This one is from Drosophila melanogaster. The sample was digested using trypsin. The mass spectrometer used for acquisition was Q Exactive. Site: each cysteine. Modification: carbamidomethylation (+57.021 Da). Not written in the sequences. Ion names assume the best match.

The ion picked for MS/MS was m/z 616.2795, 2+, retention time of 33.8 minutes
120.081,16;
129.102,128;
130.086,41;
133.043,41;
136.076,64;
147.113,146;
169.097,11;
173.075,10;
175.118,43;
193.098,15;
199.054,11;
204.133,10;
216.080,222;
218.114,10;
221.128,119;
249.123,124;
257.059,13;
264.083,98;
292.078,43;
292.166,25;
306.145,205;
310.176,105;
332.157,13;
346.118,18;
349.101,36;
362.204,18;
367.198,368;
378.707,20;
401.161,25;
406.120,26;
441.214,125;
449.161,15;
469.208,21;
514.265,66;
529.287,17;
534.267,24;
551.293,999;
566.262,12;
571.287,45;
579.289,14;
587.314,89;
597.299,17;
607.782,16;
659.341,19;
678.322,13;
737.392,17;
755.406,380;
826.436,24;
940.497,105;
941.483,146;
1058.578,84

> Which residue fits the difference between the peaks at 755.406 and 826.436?
Gap 71.030: alanine (A), residue mass 71.037.

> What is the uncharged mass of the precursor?
1230.544 Da = 2 × (m/z − 1.00728).

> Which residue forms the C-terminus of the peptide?
That is lysine (K).

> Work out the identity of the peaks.
129.10 is y_1-H2O; 130.09 is y_1-NH3; 133.04 is a_1; 147.11 is y_1; 204.13 is y_2; 264.08 is a_2; 292.08 is b_2; 349.10 is b_3; 362.20 is y_4; 406.12 is b_4; 587.31 is y_7; 737.39 is y_9-H2O; 755.41 is y_9; 826.44 is y_10; 940.50 is y_12

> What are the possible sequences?
CMGGAPAGPAGTGK (confidence 99%)

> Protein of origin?
Male fertility factor kl3 (kl-3, A8Y5B7), residues 1945 to 1958.

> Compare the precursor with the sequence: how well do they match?
Against the calculated m/z of 616.2815, the error is -3.3 ppm.